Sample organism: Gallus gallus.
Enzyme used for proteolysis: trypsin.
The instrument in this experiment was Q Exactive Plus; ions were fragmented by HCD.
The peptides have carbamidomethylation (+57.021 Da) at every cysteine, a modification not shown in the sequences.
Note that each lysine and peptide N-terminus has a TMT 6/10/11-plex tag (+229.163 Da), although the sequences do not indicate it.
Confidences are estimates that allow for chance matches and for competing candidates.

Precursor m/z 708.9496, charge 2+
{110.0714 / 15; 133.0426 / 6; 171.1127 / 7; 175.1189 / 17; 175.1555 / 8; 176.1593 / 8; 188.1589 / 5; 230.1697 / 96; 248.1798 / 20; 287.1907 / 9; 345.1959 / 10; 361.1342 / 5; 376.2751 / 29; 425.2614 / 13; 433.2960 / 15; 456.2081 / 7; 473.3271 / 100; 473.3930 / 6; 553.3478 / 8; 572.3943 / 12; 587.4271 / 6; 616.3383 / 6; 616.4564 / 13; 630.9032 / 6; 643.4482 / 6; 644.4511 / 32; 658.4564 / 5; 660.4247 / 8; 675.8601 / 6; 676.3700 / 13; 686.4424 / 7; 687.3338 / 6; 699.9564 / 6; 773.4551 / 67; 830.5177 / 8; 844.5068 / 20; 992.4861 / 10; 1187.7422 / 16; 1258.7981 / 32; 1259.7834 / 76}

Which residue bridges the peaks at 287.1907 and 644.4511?
The distance between the peaks is 357.2604, which fits the residue mass of lysine (K) with a TMT 6/10/11-plex tag, 357.2579.

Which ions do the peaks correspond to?
230.1697: tag ion, 287.1907: b1, 376.2751: y1, 433.2960: y2, 616.4564: a2, 644.4511: b2, 773.4551: y5

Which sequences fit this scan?
1. GKPGWGK	0.90

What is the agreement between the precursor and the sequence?
Referenced to the computed m/z of 708.9502, the error is -0.8 ppm.

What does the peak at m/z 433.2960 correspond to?
m/z 433.2960 = y2; the last 2 residues (GK), charge 1+.

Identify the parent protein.
Nuclear respiratory factor 1 (NRF1, A0A8V0XUY2), residues 220 to 226; it is shared, with other genes numbering 1.

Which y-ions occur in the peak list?
y1, y2 and y5.